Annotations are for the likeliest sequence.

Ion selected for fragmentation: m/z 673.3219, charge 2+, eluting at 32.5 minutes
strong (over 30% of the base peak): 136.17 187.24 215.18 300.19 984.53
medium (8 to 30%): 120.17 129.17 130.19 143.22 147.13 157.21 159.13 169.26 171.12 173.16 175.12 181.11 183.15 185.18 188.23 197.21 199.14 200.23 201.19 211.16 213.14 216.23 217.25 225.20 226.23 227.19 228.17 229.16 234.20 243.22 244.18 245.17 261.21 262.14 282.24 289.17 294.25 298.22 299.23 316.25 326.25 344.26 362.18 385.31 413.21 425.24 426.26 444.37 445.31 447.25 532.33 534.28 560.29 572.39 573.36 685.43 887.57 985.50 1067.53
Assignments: 120.17 = imm. F | 129.17 = y1-H2O | 136.17 = imm. Y | 147.13 = y1 | 187.24 = a2 | 197.21 = b2-H2O | 215.18 = b2 | 244.18 = y2-H2O | 245.17 = y2-NH3 | 262.14 = y2 | 344.26 = b3-H2O | 362.18 = b3 | 425.24 = y3 | 444.37 = y7++ | 572.39 = y4 | 573.36 = y4 13C | 685.43 = y5 | 887.57 = y7 | 984.53 = y8 | 985.50 = y8 13C
First choice: TIM(ox)PSDIFYDK, near certain, 99%
Precursor error: +1.6 ppm | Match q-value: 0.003 | Neutral mass: 1344.629 Da

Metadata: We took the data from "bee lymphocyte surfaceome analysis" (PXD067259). The sample derives from Apis mellifera. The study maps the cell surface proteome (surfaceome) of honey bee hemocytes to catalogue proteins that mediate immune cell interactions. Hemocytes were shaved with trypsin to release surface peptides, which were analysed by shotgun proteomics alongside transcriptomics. The sample: material: hemocytes; extract: cell-surface tryptic shaving peptides. Digestion protease: trypsin. Acquisition: HCD on Orbitrap Exploris 240. Fragment masses are of low resolution, good to about 0.5 m/z.